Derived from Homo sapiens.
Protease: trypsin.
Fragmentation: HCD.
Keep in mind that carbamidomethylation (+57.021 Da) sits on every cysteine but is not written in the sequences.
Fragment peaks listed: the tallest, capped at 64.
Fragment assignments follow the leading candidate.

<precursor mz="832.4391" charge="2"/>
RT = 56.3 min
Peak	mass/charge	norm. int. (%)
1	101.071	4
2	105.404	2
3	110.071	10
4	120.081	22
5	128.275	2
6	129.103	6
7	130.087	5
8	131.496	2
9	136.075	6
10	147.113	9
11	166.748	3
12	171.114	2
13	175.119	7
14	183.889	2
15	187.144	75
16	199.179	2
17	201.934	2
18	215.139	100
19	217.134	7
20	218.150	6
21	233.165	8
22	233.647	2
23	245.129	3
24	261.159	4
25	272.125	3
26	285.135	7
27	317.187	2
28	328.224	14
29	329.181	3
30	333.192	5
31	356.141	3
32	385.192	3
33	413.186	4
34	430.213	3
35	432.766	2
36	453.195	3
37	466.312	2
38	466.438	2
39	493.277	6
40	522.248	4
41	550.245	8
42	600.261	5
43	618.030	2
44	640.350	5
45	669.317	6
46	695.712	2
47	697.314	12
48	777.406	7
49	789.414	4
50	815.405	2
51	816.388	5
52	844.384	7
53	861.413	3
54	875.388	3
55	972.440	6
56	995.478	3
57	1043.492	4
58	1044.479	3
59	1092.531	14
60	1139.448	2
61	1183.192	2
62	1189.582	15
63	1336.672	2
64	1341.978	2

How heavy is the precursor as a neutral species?
It comes to 1662.864 Da, via (m/z − 1.00728) × 2.

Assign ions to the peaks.
215.14 b2, 187.14 a2, 120.08 imm F, 1189.58 y10, 1092.53 y9, 328.22 b3, 697.31 internal PPSMHF, 110.07 imm H, 147.11 y1, 233.17 internal IF-CO, 550.25 internal PPSMH, 777.41 y6, 285.14 internal HF, 217.13 internal FP-CO, 129.10 y1-H2O, 493.28 y4, 218.15 y2, 640.35 y5, 600.26 internal PSMHF, 130.09 y1-NH3, 413.19 internal PPSM, 101.07 imm Q, 261.16 internal IF, 329.18 y3-NH3, 995.48 y8, 245.13 internal FP, 356.14 internal SMH, 453.20 internal PSMH

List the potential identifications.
{"TLIFPPSMHFFQAK": 0.99}

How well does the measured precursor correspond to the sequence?
Taking 832.4369 as the calculated m/z, the error equals +2.7 ppm.

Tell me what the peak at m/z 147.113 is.
The peak at m/z 147.113 is assigned to y1, which represents the last residue (K), charge 1+.